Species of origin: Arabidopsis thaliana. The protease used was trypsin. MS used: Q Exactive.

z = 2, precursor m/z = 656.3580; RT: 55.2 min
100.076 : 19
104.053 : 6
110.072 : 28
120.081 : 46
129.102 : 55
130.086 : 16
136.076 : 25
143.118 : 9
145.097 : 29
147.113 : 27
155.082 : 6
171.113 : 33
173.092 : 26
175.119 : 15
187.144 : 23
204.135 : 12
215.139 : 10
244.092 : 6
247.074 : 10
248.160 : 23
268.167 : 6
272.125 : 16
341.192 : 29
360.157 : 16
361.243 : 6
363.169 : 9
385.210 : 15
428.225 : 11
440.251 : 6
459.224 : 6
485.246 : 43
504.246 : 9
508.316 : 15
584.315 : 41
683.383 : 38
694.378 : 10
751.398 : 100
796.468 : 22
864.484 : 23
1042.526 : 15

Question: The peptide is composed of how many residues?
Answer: Residue count: 13.

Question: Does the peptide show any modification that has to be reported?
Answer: Modifications to report: none.

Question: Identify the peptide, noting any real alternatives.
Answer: LGVDMLVVGSHGK
Chance of being right: 0.99
Lower-ranked matches: none

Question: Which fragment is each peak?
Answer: immonium M 104.053, immonium H 110.072, y(1)-H2O 129.102, y(1)-NH3 130.086, a(2) 143.118, y(1) 147.113, b(2) 171.113, y(2) 204.135, int(DM) 247.074, int(GVD) 272.125, y(3) 341.192, int(DML) 360.157, b(4) 385.210, y(4) 428.225, int(VDML) 459.224, y(5) 485.246, y(6) 584.315, y(7) 683.383, y(8) 796.468, y(10) 1042.526

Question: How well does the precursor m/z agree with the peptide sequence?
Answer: -0.2 ppm, based on a calculated m/z of 656.3581.